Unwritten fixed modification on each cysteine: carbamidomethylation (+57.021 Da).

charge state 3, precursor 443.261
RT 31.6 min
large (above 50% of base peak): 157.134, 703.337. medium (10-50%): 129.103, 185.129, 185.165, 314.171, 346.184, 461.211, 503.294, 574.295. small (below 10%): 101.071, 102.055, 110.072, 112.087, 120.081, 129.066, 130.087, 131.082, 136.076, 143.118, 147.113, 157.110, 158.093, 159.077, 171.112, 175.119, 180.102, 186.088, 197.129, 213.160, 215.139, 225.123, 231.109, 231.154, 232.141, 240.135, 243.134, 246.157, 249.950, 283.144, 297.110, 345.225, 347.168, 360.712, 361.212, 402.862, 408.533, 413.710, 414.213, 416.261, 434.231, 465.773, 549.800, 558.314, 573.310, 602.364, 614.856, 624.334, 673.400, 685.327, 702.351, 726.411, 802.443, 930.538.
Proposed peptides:
1. VIGQKEAVSAVAR - confident
Modified residues: none; Monoisotopic mass: 1326.7619 Da; Bond coverage: 11 of 12; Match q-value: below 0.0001; From protein: ATP-dependent Clp protease ATP-binding subunit clpA homolog (clpC, D1J7B8); Residues: 539-551; Precursor neutral mass: 1326.761 Da; Stretches of unproven order: G3-Q4
Fragment matches: 175.119 -> y1+, 246.157 -> y2+, 345.225 -> y3+, 416.261 -> y4+, 503.294 -> y5+, 602.364 -> y6+, 673.400 -> y7+, 802.443 -> y8+, 930.538 -> y9+, 465.773 -> y9++, 558.314 -> y11++, 614.856 -> y12++, 213.160 -> b2+, 726.411 -> b7+, 157.110 -> y1-H2O+, 158.093 -> y1-NH3+, 549.800 -> y11-NH3++, 185.165 -> a2+, 101.071 -> Imm-Q, 102.055 -> Imm-E, 112.087 -> Imm-R-NH3

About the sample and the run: Species sampled: Ectocarpus siliculosus. Experimental condition: strain: Ec32; material: histones from isolated nuclei; extract: acid-extracted histones, SDS-PAGE gel band, protease digest. The proteins were cleaved with trypsin. Instrument used: Q Exactive HF-X. Fragmentation used: HCD.